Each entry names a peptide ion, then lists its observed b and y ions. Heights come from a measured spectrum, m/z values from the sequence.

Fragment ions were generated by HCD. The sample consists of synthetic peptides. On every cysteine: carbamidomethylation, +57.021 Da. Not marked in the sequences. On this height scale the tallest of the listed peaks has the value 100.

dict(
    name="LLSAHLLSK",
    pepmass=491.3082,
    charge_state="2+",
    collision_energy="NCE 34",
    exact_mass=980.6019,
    mass=np.array([147.113,227.175,234.145,299.190,314.207,334.708,347.229,378.224,434.766,460.313,522.303,597.372,635.388,668.409,748.472,755.441,835.504,868.525]),
    I=np.array([11,24,17,9,5,5,12,21,21,20,47,21,12,15,2,100,1,21]),
    label=["y(1)","b(2)","y(2)","y(5)^2+","b(3)","y(6)^2+","y(3)","y(7)^2+","y(8)^2+","y(4)","b(5)","y(5)","b(6)","y(6)","b(7)","y(7)","b(8)","y(8)"]
)

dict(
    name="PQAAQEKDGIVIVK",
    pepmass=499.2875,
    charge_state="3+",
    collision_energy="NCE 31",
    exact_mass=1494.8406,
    mass=np.array([147.113,226.119,246.181,297.156,359.265,368.193,434.712,436.284,458.334,496.251,519.764,564.835,569.299,600.353,625.294,625.841,628.439,635.872,675.375,699.901,743.466,1000.604,1137.590]),
    I=np.array([97,62,53,20,20,27,18,12,14,26,19,7,42,22,32,24,19,100,8,57,55,8,9]),
    label=["y(1)","b(2)","y(2)","b(3)","y(3)","b(4)","b(8)^2+","y(8)^2+","y(4)","b(5)","b(10)^2+","y(10)^2+","b(11)^2+","y(11)^2+","b(6)","b(12)^2+","y(6)","y(12)^2+","b(13)^2+","y(13)^2+","y(7)","y(9)","b(11)"]
)

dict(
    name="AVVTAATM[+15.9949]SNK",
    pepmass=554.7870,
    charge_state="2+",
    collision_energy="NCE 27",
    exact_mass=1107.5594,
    mass=np.array([147.113,171.113,261.156,270.181,334.158,348.188,369.676,371.229,420.200,442.266,469.734,495.223,513.303,519.268,596.271,614.351,667.308,738.345,839.393,848.418,938.461]),
    I=np.array([2,67,2,23,1,4,2,12,8,5,19,5,3,1,20,1,48,62,100,1,55]),
    label=["y(1)","b(2)","y(2)","b(3)","y(6)^2+","y(3)","y(7)^2+","b(4)","y(8)^2+","b(5)","y(9)^2+","y(4)","b(6)","y(10)^2+","y(5)","b(7)","y(6)","y(7)","y(8)","b(9)","y(9)"]
)

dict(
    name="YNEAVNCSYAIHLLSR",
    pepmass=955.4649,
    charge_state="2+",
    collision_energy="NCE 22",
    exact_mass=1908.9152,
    mass=np.array([175.119,262.151,278.114,375.235,407.156,478.193,488.319,577.262,625.378,738.462,752.390,809.499,816.912,972.562,1059.595,1219.625,1333.668,1422.611,1432.737]),
    I=np.array([9,15,15,19,12,18,13,36,46,16,33,19,18,13,19,17,100,12,12]),
    label=["y(1)","y(2)","b(2)","y(3)","b(3)","b(4)","y(4)","b(5)","y(5)","y(6)","y(13)^2+","y(7)","y(14)^2+","y(8)","y(9)","y(10)","y(11)","b(12)","y(12)"]
)

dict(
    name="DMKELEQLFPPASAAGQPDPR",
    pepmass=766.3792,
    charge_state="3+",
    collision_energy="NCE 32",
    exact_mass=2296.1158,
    mass=np.array([175.119,272.172,309.152,335.169,406.206,437.702,484.251,504.212,533.767,582.294,617.296,669.331,700.350,740.369,746.339,811.406,874.398,898.438,969.475,987.482,1066.528,1134.550,1163.580]),
    I=np.array([6,100,1,2,3,3,5,3,2,26,3,7,2,8,5,4,11,6,5,8,12,10,16]),
    label=["y(1)","y(2)","b(5)^2+","y(6)^2+","y(8)^2+","b(7)^2+","y(4)","b(4)","y(11)^2+","y(12)^2+","b(5)","y(6)","b(12)^2+","y(7)","b(6)","y(8)","b(7)","y(9)","y(10)","b(8)","y(11)","b(9)","y(12)"]
)

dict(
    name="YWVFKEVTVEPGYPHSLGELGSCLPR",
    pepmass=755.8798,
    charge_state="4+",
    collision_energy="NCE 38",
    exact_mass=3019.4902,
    mass=np.array([175.119,272.172,273.147,350.150,385.256,427.216,449.218,527.274,545.286,596.287,632.318,663.335,689.340,690.342,711.862,724.382,793.393,802.424,821.904,853.424,870.430,931.467,952.493,988.488,1053.540,1084.544,1101.572,1152.609,1188.604,1325.663,1422.716,1423.697,1739.853]),
    I=np.array([16,30,2,100,16,4,24,2,16,4,17,22,60,25,41,6,5,28,5,15,38,9,9,48,8,3,31,3,53,12,30,21,3]),
    label=["y(1)","y(2)","y(4)^2+","b(2)","y(3)","b(6)^2+","b(3)","b(8)^2+","y(4)","b(4)","y(5)","y(12)^2+","y(6)","y(19)^3+","y(13)^2+","b(5)","y(14)^2+","y(7)","y(15)^2+","b(6)","y(16)^2+","y(8)","b(7)","y(9)","b(8)","y(20)^2+","y(10)","b(9)","y(11)","y(12)","y(13)","b(25)^2+","y(16)"]
)

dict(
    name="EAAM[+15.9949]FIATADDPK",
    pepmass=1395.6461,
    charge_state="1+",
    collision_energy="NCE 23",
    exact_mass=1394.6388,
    mass=np.array([244.166,419.159,545.257,566.228,646.304,679.312,717.341,750.349,830.425,851.397,922.434,977.494,1037.461,1152.488]),
    I=np.array([2,1,3,5,5,15,5,13,2,9,10,1,9,100]),
    label=["y(2)","b(4)","y(5)","b(5)","y(6)","b(6)","y(7)","b(7)","y(8)","b(8)","b(9)","y(9)","b(10)","b(11)"]
)

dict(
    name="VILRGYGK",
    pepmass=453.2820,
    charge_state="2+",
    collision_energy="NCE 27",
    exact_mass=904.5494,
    mass=np.array([147.113,204.134,213.160,270.187,326.244,347.206,367.198,380.229,403.748,424.219,482.345,539.366,580.320,693.404,702.430,759.451,806.488]),
    I=np.array([19,18,30,1,1,8,2,1,39,7,6,3,9,100,16,23,24]),
    label=["y(1)","y(2)","b(2)","b(5)^2+","b(3)","y(6)^2+","y(3)","b(7)^2+","y(7)^2+","y(4)","b(4)","b(5)","y(5)","y(6)","b(6)","b(7)","y(7)"]
)

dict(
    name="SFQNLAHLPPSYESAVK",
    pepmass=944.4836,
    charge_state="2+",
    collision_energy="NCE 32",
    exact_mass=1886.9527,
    mass=np.array([147.113,246.181,404.250,477.209,590.293,661.330,742.862,798.389,880.441,911.473,977.494,1008.526,1090.578,1227.637,1298.674]),
    I=np.array([10,3,6,9,5,4,3,28,12,34,100,4,15,16,9]),
    label=["y(1)","y(2)","y(4)","b(4)","b(5)","b(6)","b(13)^2+","b(7)","y(8)","b(8)","y(9)","b(9)","y(10)","y(11)","y(12)"]
)

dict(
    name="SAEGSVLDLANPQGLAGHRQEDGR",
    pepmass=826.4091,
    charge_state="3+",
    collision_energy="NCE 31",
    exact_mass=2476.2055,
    mass=np.array([159.076,175.119,232.140,288.119,345.140,347.167,432.173,531.241,598.300,604.269,710.856,759.352,767.877,803.396,859.938,917.451,973.993,1023.527,1067.043,1095.554,1152.054,1160.075]),
    I=np.array([21,8,34,7,6,6,4,7,4,2,37,7,33,51,49,77,100,25,13,31,3,8]),
    label=["b(2)","y(1)","y(2)","b(3)","b(4)","y(3)","b(5)","b(6)","y(11)^2+","y(5)","y(13)^2+","b(8)","y(14)^2+","y(15)^2+","y(16)^2+","y(17)^2+","y(18)^2+","y(19)^2+","y(20)^2+","y(21)^2+","b(23)^2+","y(22)^2+"]
)

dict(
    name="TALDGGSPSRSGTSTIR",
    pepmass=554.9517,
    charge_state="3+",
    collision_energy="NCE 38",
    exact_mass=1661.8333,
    mass=np.array([173.092,175.119,531.289,574.805,603.315,631.826,689.339,721.384,745.882,781.400]),
    I=np.array([39,28,8,7,8,100,88,8,56,7]),
    label=["b(2)","y(1)","y(10)^2+","y(11)^2+","y(12)^2+","y(13)^2+","y(14)^2+","y(7)","y(15)^2+","y(16)^2+"]
)

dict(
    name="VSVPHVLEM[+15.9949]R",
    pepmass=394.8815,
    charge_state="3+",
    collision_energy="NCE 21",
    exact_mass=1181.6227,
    mass=np.array([175.119,187.108,260.648,310.182,322.154,332.178,400.708,449.234,451.197,498.768,520.288,542.284,564.281,663.349,800.408,897.461]),
    I=np.array([1,10,1,1,2,1,13,100,2,24,3,75,8,7,2,6]),
    label=["y(1)","b(2)","b(5)^2+","b(6)^2+","y(2)","y(5)^2+","y(6)^2+","y(7)^2+","y(3)","y(8)^2+","b(5)","y(9)^2+","y(4)","y(5)","y(6)","y(7)"]
)